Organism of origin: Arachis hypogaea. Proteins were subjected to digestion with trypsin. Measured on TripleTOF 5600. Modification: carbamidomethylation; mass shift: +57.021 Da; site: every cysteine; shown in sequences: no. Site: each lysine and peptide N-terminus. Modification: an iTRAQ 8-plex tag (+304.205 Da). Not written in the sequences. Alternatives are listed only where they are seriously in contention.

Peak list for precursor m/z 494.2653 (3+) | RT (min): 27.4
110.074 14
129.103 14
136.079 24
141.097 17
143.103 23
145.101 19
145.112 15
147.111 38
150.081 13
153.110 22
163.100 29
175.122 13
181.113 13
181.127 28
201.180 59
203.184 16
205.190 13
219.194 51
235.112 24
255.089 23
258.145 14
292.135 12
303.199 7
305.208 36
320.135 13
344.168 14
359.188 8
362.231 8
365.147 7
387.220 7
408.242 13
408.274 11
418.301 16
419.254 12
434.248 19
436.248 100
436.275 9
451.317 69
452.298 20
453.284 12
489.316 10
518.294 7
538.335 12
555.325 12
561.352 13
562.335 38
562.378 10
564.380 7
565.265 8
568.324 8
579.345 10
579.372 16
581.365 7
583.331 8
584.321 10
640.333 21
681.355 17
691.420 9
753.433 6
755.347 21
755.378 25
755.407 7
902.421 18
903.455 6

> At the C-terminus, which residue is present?
K, lysine.

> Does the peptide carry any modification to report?
The answer is no.

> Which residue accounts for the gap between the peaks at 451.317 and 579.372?
The two peaks differ by 128.055; this matches glutamine (Q), residue mass 128.059.

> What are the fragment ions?
305.208 = intact tag, 436.248 = b1, 451.317 = y1, 555.325 = a2, 562.335 = y2-NH3, 579.372 = y2, 583.331 = b2, 640.333 = b3, 755.378 = b4, 902.421 = b5

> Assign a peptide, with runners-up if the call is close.
MFGDFQK
Confidence in the match: 0.98

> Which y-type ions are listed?
y1 and y2.

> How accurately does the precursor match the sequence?
Theoretical m/z 494.2741; mass error -17.9 ppm.

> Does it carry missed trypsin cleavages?
None present.